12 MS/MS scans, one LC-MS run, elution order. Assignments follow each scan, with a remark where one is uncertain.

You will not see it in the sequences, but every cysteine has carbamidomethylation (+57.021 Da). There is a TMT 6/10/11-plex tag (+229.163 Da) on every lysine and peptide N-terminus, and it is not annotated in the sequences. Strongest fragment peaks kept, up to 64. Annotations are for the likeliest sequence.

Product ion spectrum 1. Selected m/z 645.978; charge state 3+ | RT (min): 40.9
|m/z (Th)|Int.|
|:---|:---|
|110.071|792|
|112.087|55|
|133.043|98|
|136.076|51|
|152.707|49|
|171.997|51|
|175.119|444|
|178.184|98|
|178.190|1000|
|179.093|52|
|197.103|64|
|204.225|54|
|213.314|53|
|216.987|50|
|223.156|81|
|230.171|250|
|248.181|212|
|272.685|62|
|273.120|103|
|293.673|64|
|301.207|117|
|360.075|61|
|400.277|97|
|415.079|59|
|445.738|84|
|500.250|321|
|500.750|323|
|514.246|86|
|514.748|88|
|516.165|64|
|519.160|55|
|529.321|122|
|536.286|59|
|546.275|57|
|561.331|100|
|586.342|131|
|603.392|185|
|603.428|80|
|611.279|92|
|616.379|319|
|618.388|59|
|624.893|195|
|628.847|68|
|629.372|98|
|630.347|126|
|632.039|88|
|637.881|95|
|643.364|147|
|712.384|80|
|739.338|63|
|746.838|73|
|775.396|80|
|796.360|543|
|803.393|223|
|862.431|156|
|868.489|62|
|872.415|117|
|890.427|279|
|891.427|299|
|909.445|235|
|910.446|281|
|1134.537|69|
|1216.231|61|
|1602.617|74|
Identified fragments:
y1 +R	175.119
y5	611.279
y6 +Q	739.338
y7 +G	796.360
y8 +L	909.445
b1 +A	301.207
b2 +V	400.277
b3 +E	529.321
b4 +G	586.342
b5 +G	643.364
b6 +C	803.393
b7 +S	890.427
b8++ +H	514.246
y2-NH3	273.120
y8-H2O	891.427
y9-H2O++	514.748
b7-H2O	872.415
a6	775.396
a7	862.431
Imm-H	110.071
Imm-R-NH3	112.087
Imm-C(cam)	133.043
Imm-Y	136.076
whole tag	230.171
Candidate peptides:
1) AVEGGCSHLGQSYADR (0.99)

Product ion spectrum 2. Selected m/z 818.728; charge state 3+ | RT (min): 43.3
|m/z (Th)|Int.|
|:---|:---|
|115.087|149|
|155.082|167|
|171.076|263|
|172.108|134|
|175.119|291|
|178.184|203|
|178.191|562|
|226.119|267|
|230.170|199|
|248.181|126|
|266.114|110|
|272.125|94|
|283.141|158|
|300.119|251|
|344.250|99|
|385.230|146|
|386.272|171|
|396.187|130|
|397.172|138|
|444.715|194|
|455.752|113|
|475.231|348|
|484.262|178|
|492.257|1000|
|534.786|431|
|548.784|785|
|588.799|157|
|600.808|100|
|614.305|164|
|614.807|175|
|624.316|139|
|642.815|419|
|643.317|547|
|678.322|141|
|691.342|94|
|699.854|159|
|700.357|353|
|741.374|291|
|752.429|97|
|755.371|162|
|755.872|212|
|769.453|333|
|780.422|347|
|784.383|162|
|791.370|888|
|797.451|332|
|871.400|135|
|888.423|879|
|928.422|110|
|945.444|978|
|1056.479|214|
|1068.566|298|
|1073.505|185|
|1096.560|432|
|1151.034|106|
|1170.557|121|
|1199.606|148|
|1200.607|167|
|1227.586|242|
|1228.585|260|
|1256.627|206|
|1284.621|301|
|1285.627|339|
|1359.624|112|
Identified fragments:
y1 +R	175.119
y4 +P(+15.99)GF	492.257
y6 +GE	678.322
y7 +P(+15.99)	791.370
y7++	396.187
y8 +P	888.423
y8++	444.715
y9 +G	945.444
y10 +Q	1073.505
y11 +P	1170.557
b1 +R	386.272
b6	797.451
b7++ +P(+15.99)	455.752
b8++ +G	484.262
b9 +E	1096.560
b9++	548.784
b10++ +M	614.305
b11 +G	1284.621
b11++	642.815
b12++ +P	691.342
b13++ +Q	755.371
y4-NH3	475.231
y8-NH3	871.400
y9-NH3	928.422
y10-NH3	1056.479
b6-NH3	780.422
a6	769.453
a9	1068.566
a11	1256.627
precursor++	1227.586
internal GP	155.082
internal GP(+15.99)	171.076
internal PQ	226.119
internal GPQ	283.141
internal P(+15.99)GE	300.119
internal PP(+15.99)GE	397.172
whole tag	230.170
b10++ isotope	614.807
b11++ isotope	643.317
b13++ isotope	755.872
b11 isotope	1285.627
Candidate peptides:
1) RGP(+15.99)P(+15.99)GAP(+15.99)GEMGPQGPP(+15.99)GEP(+15.99)GFR (0.70)

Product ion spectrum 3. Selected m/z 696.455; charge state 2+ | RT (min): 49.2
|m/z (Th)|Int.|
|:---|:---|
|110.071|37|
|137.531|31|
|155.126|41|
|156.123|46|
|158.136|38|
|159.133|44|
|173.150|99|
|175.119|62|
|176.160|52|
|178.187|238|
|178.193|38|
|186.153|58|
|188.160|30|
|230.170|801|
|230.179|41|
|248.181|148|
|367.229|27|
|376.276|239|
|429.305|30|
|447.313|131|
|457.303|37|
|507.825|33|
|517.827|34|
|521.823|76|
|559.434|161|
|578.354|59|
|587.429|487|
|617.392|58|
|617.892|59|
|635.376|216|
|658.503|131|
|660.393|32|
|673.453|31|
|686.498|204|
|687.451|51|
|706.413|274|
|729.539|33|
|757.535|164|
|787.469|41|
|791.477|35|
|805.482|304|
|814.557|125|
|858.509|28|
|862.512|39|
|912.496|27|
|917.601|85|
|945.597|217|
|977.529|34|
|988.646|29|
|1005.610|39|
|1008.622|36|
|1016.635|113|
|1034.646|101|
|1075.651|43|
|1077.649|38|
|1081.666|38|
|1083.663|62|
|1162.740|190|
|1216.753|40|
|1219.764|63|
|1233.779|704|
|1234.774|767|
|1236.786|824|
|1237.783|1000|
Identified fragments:
y1 +K	376.276
y2 +A	447.313
y3 +M	578.354
y4 +G	635.376
y5 +A	706.413
y6 +V	805.482
b1 +K	587.429
b2 +V	686.498
b3 +A	757.535
b4 +G	814.557
b5 +M	945.597
b6 +A	1016.635
y2-H2O	429.305
a1	559.434
a2	658.503
a3	729.539
a5	917.601
a6	988.646
precursor-H2O++	687.451
whole tag	230.170
Candidate peptides:
1) KVAGMAK (0.99)

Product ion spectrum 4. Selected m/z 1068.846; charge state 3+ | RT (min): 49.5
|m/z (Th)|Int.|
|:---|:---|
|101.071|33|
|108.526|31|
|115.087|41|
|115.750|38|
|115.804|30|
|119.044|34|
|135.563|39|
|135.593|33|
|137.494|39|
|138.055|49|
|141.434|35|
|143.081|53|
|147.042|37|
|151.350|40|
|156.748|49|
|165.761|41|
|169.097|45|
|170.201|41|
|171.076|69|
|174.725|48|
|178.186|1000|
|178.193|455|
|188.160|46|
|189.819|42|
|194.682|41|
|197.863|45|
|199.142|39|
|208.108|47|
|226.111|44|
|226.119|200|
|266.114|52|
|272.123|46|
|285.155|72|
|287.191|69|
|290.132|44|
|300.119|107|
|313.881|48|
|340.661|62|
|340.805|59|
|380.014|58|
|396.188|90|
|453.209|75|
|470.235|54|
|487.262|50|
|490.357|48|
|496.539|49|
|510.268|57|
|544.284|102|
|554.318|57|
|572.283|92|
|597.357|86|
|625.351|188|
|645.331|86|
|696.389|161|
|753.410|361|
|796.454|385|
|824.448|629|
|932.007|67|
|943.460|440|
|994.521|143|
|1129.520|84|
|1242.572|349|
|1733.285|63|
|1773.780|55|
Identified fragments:
y5	487.262
y6 +G	544.284
y7 +T	645.331
y10 +P(+15.99)GQ	943.460
y12 +GE	1129.520
y13 +P(+15.99)	1242.572
b1 +G	287.191
b4 +PP(+15.99)G	554.318
b5 +A	625.351
b6 +A	696.389
b7 +G	753.410
b8 +A	824.448
b10 +P(+15.99)G	994.521
y5-NH3	470.235
a5	597.357
a8	796.454
internal GPA	226.119
internal TGP(+15.99)	272.123
internal GEP(+15.99)	300.119
internal P(+15.99)GPQ	396.188
internal P(+15.99)GPQG	453.209
Imm-Q	101.071
Candidate peptides:
1) GPP(+15.99)GAAGAP(+15.99)GPQGFQGPAGEP(+15.99)GEP(+15.99)GQTGP(+15.99)AGAR (0.35)

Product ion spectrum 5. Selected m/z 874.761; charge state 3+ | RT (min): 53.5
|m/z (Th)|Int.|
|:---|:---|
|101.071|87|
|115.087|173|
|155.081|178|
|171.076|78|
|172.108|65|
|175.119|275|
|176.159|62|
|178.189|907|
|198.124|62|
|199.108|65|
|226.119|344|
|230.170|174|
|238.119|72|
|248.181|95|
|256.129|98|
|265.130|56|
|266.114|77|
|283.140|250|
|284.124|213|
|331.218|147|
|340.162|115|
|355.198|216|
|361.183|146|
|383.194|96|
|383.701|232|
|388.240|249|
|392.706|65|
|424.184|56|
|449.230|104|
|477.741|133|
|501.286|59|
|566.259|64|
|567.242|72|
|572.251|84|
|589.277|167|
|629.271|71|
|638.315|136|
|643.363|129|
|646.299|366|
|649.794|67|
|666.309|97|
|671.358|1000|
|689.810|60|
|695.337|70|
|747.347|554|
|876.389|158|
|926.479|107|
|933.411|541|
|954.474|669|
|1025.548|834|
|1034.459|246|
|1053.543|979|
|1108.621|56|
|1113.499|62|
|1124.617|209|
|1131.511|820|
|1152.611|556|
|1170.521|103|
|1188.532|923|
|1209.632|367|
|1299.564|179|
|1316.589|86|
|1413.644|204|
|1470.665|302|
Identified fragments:
y1 +R	175.119
y3 +GE	361.183
y5 +PM	589.277
y6 +G	646.299
y7 +T	747.347
y8 +E	876.389
y9 +G	933.411
y10 +T	1034.459
y11 +P	1131.511
y11++	566.259
y12 +G	1188.532
y13 +Q	1316.589
y14 +P	1413.644
y15 +G	1470.665
b1 +T	331.218
b2 +G	388.240
b3 +P(+15.99)	501.286
b5 +P(+15.99)G	671.358
b8 +P(+15.99)P(+15.99)G	954.474
b9 +V	1053.543
b10 +V	1152.611
b11 +G	1209.632
y5-NH3	572.251
y6-NH3	629.271
y11-H2O	1113.499
y12-H2O	1170.521
y13-NH3	1299.564
y13-H2O++	649.794
a5	643.363
a8	926.479
a9	1025.548
a10	1124.617
internal GP	155.081
internal GP(+15.99)	171.076
internal PQ-CO	198.124
internal PT	199.108
internal PQ	226.119
internal GPT-H2O	238.119
internal GPT	256.129
internal GPQ	283.140
internal GP(+15.99)P(+15.99)	284.124
internal GPQG	340.162
internal P(+15.99)P(+15.99)GV	383.194
internal P(+15.99)P(+15.99)GP(+15.99)P(+15.99)G	567.242
Imm-Q	101.071
whole tag	230.170
Candidate peptides:
1) TGP(+15.99)P(+15.99)GP(+15.99)P(+15.99)GVVGPQGPTGETGPMGER (0.75)

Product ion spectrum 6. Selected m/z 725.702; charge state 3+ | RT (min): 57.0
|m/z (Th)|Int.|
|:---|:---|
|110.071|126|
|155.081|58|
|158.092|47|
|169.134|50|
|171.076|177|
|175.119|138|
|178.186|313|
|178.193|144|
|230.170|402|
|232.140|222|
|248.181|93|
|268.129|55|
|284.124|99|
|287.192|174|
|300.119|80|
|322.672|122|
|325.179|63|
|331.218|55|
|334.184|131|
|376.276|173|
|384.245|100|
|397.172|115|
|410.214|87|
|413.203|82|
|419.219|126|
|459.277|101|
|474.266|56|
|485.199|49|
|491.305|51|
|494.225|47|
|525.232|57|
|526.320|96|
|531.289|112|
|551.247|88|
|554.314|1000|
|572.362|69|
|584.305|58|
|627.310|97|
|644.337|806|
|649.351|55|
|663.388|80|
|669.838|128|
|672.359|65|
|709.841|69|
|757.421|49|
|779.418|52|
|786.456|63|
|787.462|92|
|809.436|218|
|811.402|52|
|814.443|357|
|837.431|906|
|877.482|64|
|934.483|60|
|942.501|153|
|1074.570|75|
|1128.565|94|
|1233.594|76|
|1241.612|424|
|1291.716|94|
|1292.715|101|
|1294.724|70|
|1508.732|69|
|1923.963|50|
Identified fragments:
y1 +R	175.119
y2 +G	232.140
y4 +LE	474.266
y5 +G	531.289
y6 +P(+15.99)	644.337
y6++	322.672
y7 +L	757.421
y8 +G	814.443
y9 +Q	942.501
y11 +GE	1128.565
y12 +P(+15.99)	1241.612
y13++ +P	669.838
y15 +P(+15.99)G	1508.732
y16++ +P(+15.99)	811.402
b1 +G	287.192
b2 +P	384.245
b4 +P(+15.99)G	554.314
b7 +P(+15.99)P(+15.99)G	837.431
b8 +P	934.483
b11 +P(+15.99)GE	1233.594
y1-NH3	158.092
y6-NH3	627.310
b5-H2O	649.351
a4	526.320
a7	809.436
internal GP	155.081
internal P(+15.99)G	171.076
internal PP(+15.99)G	268.129
internal P(+15.99)GP(+15.99)	284.124
internal P(+15.99)GE	300.119
internal P(+15.99)GP(+15.99)P(+15.99)	397.172
internal P(+15.99)GLE	413.203
internal P(+15.99)GEQG	485.199
internal PP(+15.99)GP(+15.99)P(+15.99)	494.225
internal PP(+15.99)GEQ	525.232
internal PP(+15.99)GP(+15.99)P(+15.99)G	551.247
whole tag	230.170
Candidate peptides:
1) GPP(+15.99)GP(+15.99)P(+15.99)GPP(+15.99)GEQGLP(+15.99)GLEGR (0.75)

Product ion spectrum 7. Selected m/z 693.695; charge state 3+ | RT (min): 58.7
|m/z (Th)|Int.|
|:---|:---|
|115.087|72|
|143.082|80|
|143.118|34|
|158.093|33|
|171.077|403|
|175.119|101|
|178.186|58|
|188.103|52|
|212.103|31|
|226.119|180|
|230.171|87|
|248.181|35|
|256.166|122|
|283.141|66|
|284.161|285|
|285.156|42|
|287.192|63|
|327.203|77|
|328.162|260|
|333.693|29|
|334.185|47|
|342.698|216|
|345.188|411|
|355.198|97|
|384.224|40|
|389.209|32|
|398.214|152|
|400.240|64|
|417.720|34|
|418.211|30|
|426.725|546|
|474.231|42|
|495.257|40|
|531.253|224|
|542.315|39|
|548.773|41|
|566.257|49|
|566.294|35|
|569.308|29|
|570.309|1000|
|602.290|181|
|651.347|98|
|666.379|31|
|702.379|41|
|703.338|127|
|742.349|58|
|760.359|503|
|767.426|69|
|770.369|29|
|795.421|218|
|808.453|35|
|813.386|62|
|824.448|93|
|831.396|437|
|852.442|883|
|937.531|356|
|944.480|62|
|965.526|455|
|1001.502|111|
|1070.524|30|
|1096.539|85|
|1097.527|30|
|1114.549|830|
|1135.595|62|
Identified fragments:
y1 +R	175.119
y3 +P(+15.99)G	345.188
y4 +E	474.231
y5 +G	531.253
y6 +A	602.290
y7 +T	703.338
y8 +G	760.359
y9 +A	831.396
y10 +L	944.480
y11 +G	1001.502
y12 +P(+15.99)	1114.549
b1 +G	287.192
b2 +P(+15.99)	400.240
b4 +P(+15.99)G	570.309
b6 +PQ	795.421
b7 +G	852.442
b8 +L	965.526
b10 +P(+15.99)G	1135.595
y1-NH3	158.093
y3-NH3	328.162
y8-H2O	742.349
y9-H2O	813.386
y12-H2O	1096.539
y12-NH3	1097.527
y12-H2O++	548.773
a4	542.315
a6	767.426
a7	824.448
a8	937.531
internal P(+15.99)G-CO	143.082
internal P(+15.99)G	171.077
internal PQ	226.119
internal GPQ	283.141
internal GLP(+15.99)	284.161
internal P(+15.99)GLA	355.198
internal P(+15.99)P(+15.99)GPQG	566.257
internal P(+15.99)GPQGL	566.294
whole tag	230.171
Candidate peptides:
1) GP(+15.99)P(+15.99)GPQGLP(+15.99)GLAGTAGEP(+15.99)GR (0.75)

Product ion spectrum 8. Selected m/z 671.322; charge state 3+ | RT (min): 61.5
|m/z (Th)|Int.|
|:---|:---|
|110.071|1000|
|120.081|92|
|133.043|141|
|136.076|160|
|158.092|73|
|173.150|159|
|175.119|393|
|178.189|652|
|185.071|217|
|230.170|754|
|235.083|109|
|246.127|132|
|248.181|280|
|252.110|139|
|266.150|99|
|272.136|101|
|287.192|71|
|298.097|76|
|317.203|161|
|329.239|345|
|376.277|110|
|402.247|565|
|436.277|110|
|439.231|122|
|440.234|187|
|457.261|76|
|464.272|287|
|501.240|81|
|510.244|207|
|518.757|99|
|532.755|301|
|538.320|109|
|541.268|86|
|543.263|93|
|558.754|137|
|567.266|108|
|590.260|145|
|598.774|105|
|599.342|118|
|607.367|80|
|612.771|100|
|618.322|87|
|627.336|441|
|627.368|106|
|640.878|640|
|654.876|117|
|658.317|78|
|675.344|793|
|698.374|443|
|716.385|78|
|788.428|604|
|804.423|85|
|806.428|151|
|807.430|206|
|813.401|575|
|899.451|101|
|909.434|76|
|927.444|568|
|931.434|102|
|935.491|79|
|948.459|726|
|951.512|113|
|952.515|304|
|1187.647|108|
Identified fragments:
y1 +R	175.119
y3 +LN	402.247
y5 +TD	618.322
y6 +G	675.344
y7 +I	788.428
y8 +C	948.459
y9++ +H	543.263
b1 +S	317.203
b2 +F	464.272
b3 +Y	627.336
b4 +A	698.374
b5 +N(+0.98)	813.401
b6 +N	927.444
b7++ +H	532.755
b8++ +C	612.771
y1-NH3	158.092
y2-NH3	272.136
y6-NH3	658.317
y8-NH3	931.434
b6-H2O	909.434
a2	436.277
a3	599.342
a6	899.451
internal NH	252.110
internal HC	298.097
Imm-H	110.071
Imm-F	120.081
Imm-C(cam)	133.043
Imm-Y	136.076
whole tag	230.170
Candidate peptides:
1) SFYAN(+0.98)NHCIGTDLNR (0.95)

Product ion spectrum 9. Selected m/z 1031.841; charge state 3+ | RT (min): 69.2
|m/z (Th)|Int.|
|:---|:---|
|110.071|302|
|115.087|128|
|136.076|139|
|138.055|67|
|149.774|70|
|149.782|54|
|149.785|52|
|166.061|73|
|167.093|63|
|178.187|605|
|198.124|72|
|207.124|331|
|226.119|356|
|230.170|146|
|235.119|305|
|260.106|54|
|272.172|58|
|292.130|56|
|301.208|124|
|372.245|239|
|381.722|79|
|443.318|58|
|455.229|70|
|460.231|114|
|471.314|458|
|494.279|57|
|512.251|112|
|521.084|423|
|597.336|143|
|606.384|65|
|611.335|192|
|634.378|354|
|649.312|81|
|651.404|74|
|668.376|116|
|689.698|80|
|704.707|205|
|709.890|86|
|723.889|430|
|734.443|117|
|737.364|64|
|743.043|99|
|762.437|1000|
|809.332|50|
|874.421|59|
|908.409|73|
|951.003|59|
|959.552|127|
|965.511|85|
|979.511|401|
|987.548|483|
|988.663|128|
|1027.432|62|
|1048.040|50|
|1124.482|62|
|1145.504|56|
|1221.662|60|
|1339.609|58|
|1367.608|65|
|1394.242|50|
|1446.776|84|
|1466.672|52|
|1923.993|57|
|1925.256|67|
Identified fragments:
b1 +A	301.208
b2 +A	372.245
b3 +V	471.314
b4 +Y	634.378
b5 +Q	762.437
b7 +PQ	987.548
b9 +PH	1221.662
b9++	611.335
b11 +PQ	1446.776
b11++	723.889
b15++	951.003
b16++ +G	979.511
b17++ +H	1048.040
a3	443.318
a4	606.384
a5	734.443
a7	959.552
internal QP-CO	198.124
internal PH-CO	207.124
internal QP	226.119
internal PH	235.119
internal CV	260.106
internal YQ	292.130
internal PPPY	455.229
internal PQPH	460.231
internal PPPYG	512.251
internal PPPYGH	649.312
Imm-H	110.071
Imm-Y	136.076
whole tag	230.170
Candidate peptides:
1) AAVYQPQPHPQPPPYGHCVTDSGVVY (0.90)

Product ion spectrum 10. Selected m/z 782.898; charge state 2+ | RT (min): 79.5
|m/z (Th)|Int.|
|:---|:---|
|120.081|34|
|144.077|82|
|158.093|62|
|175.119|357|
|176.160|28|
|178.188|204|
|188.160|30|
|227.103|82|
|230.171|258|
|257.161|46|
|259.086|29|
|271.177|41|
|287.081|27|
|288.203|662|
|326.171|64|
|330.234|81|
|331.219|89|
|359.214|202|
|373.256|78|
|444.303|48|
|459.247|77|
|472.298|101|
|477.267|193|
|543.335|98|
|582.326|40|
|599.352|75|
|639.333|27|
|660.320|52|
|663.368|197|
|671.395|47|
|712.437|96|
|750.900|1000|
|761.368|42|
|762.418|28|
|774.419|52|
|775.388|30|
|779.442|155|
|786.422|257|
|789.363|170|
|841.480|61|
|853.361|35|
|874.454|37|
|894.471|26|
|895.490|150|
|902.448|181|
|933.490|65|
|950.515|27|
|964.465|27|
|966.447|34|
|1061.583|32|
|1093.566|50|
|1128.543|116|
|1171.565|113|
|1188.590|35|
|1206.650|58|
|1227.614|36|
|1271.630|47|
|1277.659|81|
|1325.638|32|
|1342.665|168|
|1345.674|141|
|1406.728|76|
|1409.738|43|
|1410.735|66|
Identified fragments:
y1 +R	175.119
y3 +VV	373.256
y5 +PE	599.352
y6 +L	712.437
y7 +E	841.480
y9 +W(+31.99)E	1188.590
b4	853.361
b5 +L	966.447
y1-NH3	158.093
y2-NH3	257.161
y5-NH3	582.326
y9-NH3	1171.565
b3-CH4SO	660.320
b4-CH4SO	789.363
b5-CH4SO	902.448
b7-CH4SO	1128.543
b8-CH4SO	1227.614
precursor-CH4SO++	750.900
whole tag	230.171
Candidate peptides:
1) M(+15.99)W(+31.99)EELPEVVR (0.40)

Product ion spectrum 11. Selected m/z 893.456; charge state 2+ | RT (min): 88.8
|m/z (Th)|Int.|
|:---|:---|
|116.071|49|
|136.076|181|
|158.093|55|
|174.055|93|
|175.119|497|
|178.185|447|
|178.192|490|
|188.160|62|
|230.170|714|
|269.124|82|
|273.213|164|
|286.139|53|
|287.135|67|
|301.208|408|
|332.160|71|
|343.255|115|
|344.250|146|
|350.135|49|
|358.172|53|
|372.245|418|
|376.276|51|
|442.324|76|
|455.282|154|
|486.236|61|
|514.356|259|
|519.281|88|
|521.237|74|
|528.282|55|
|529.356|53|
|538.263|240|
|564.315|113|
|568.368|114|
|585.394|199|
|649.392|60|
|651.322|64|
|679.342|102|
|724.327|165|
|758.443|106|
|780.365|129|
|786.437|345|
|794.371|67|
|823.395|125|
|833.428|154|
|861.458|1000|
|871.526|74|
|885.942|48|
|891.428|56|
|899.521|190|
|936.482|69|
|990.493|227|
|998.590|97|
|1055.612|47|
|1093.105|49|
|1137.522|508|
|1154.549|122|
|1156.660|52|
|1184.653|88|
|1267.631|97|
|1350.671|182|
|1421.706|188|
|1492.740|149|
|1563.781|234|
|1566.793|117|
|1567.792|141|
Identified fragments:
y1 +R	175.119
y4 +YAE	538.263
y6 +GE	724.327
y7 +V	823.395
y8 +I	936.482
y9 +W(+31.99)	1154.549
y10 +I	1267.631
b1 +A	301.208
b2 +A	372.245
b3 +M(+15.99)	519.281
y1-NH3	158.093
y2-NH3	287.135
y3-NH3	358.172
y4-NH3	521.237
y9-NH3	1137.522
y11-CH4SO	1350.671
y12-CH4SO	1421.706
b3-CH4SO	455.282
b4-CH4SO	568.368
b5-CH4SO	786.437
b6-CH4SO	899.521
b7-CH4SO	998.590
b8-CH4SO	1055.612
b9-CH4SO	1184.653
a1	273.213
a2	344.250
precursor-CH4SO++	861.458
internal VGE	286.139
internal GEY	350.135
Imm-Y	136.076
whole tag	230.170
Candidate peptides:
1) AAM(+15.99)IW(+31.99)IVGEYAER (0.90)

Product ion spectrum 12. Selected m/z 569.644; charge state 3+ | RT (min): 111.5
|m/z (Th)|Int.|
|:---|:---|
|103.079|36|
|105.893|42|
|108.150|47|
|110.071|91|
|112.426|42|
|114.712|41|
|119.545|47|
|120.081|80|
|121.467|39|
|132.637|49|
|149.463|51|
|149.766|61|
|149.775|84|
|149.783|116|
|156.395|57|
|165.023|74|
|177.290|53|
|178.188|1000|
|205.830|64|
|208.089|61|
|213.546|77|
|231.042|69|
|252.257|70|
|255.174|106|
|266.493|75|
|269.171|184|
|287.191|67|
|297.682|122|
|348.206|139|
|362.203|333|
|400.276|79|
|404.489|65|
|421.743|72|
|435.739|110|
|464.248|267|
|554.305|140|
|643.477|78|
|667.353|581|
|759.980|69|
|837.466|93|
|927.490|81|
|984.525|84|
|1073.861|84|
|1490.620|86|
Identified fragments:
y6	554.305
y7 +P(+15.99)	667.353
y9 +GL	837.466
y10 +F	984.525
b1 +G	287.191
b2 +L	400.276
b3++ +H	269.171
b4++ +G	297.682
b5++ +E	362.203
b6++ +F	435.739
b7 +G	927.490
b7++	464.248
Imm-H	110.071
Imm-F	120.081
Candidate peptides:
1) GLHGEFGLP(+15.99)GPAGPR (0.75)

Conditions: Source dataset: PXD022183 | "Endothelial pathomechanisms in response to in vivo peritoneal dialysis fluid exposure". Source organism: Homo sapiens. The study examines how exposure to conventional glucose-based peritoneal dialysis fluid changes the proteome of peritoneal vascular endothelium. Omental arterioles were micro-dissected from biopsies of children on peritoneal dialysis and of age-matched controls with normal renal function, then compared by TMT multiplexed proteomics; a parallel in vitro endothelial cell model tested dialysis fluid with and without alanyl-glutamine. Proteolysis: trypsin. Run on Q Exactive, fragmented with HCD.